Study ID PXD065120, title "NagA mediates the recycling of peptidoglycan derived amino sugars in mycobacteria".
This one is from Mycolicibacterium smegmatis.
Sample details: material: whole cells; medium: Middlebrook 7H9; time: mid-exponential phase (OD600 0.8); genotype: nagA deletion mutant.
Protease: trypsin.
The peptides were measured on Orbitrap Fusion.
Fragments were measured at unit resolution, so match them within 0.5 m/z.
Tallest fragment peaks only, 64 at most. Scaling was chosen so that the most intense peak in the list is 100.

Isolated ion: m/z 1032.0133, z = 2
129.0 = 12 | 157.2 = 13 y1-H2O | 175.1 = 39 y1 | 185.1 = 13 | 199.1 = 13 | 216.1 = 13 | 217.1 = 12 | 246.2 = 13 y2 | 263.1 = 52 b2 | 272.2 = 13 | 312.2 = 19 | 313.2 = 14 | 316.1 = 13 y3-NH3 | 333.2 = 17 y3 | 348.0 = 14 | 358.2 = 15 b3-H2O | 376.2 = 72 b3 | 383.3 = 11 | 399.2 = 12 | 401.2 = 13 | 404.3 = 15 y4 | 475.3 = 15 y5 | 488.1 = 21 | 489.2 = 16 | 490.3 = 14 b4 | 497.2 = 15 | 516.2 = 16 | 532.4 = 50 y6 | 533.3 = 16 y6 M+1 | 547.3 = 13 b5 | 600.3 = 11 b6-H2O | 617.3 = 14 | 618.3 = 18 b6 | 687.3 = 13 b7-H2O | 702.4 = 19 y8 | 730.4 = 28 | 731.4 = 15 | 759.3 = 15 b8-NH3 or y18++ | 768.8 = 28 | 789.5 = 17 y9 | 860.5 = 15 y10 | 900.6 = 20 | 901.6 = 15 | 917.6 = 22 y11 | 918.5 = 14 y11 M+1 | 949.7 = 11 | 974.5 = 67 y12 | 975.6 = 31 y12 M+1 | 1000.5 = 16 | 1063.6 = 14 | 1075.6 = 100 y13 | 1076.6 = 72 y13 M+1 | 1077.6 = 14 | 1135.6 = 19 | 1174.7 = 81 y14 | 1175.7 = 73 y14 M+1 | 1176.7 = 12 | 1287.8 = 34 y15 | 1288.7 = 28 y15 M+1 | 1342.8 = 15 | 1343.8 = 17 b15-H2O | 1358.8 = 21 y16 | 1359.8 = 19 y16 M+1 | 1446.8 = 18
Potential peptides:
1. M(ox)DINGASAIVTGGASGIGAASAR	near certain
Mods: oxidation on M1
Molecular formula: C83H143N27O32S
Matched intensity: 69%
Species: Mycolicibacterium smegmatis
Measured neutral mass: 2062.012 Da
Residues the ladder does not order: M1-D2, G16-I17